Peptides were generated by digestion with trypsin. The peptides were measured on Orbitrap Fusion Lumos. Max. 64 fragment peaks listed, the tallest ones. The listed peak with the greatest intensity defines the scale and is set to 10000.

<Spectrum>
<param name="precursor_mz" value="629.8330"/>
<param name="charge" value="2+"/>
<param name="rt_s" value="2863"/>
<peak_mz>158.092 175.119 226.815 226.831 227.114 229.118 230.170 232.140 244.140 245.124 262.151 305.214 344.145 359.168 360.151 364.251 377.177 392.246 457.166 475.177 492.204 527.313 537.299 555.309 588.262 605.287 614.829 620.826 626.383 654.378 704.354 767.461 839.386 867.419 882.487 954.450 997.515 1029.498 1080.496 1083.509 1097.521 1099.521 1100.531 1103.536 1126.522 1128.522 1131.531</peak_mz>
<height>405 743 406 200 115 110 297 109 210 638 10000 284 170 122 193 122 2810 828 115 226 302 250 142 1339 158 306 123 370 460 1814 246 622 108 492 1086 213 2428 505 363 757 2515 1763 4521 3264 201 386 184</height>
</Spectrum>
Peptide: [TMTpro]-SYVLDDSR
Probability: 0.99
Chemical formula: C48[13C]7H88N12[15N]2O19 | Mass error: -0.9 ppm
What each peak is: 158.092 is y1-NH3, 175.119 is y1, 229.118 is internal LD, 244.140 is y2-H2O, 245.124 is y2-NH3, 262.151 is y2, 305.214 is tag ion, 344.145 is internal LDD, 359.168 is y3-H2O, 360.151 is y3-NH3, 364.251 is a1, 377.177 is y3, 392.246 is b1, 475.177 is y4-NH3, 492.204 is y4, 527.313 is a2, 537.299 is b2-H2O, 555.309 is b2, 588.262 is y5-NH3, 605.287 is y5, 620.826 is parent-H2O^2, 626.383 is a3, 654.378 is b3, 704.354 is y6, 767.461 is b4, 867.419 is y7, 882.487 is b5, 997.515 is b6